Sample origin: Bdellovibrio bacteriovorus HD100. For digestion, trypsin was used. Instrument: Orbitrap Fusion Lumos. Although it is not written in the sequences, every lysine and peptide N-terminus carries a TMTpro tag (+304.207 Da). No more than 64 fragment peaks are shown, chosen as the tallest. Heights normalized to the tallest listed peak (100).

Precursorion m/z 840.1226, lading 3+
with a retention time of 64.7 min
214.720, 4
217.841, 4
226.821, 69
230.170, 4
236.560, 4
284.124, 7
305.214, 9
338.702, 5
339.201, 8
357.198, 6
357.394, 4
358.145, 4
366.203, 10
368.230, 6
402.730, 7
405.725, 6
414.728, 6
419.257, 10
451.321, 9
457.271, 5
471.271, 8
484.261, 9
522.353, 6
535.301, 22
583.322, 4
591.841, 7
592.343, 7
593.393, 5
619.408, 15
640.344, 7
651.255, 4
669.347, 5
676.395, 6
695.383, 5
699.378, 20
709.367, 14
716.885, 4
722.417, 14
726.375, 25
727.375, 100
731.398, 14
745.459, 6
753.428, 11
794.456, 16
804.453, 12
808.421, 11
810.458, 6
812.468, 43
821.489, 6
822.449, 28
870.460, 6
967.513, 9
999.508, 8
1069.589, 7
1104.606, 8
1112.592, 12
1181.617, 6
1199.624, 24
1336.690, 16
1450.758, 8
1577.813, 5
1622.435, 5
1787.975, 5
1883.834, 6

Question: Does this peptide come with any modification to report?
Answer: No, none to report.

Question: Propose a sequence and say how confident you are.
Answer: THTSPIQIHSLENEELPLR, probability 0.99

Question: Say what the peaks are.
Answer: 305.214 (cleaved tag), 339.201 (int PIQ), 357.198 (b_4-H2O^2), 366.203 (b_4^2), 368.230 (y_3-NH3), 405.725 (b_5-H2O^2), 414.728 (b_5^2), 471.271 (b_6^2), 535.301 (b_7^2), 591.841 (b_8^2), 592.343 (b_8^2 13C), 731.398 (b_4), 870.460 (y_7), 999.508 (y_8), 1069.589 (b_7), 1112.592 (y_9), 1181.617 (y_10-H2O), 1199.624 (y_10), 1336.690 (y_11), 1577.813 (y_13), 1787.975 (y_15)

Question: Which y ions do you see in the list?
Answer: y7, y8, y9, y10, y11, y13 and y15.

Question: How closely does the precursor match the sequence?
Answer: Calculated m/z: 840.1243; error: -2.1 ppm.

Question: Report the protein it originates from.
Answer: Phenylalanine--tRNA ligase alpha subunit (pheS, Q6MMJ2), residues 170 to 188.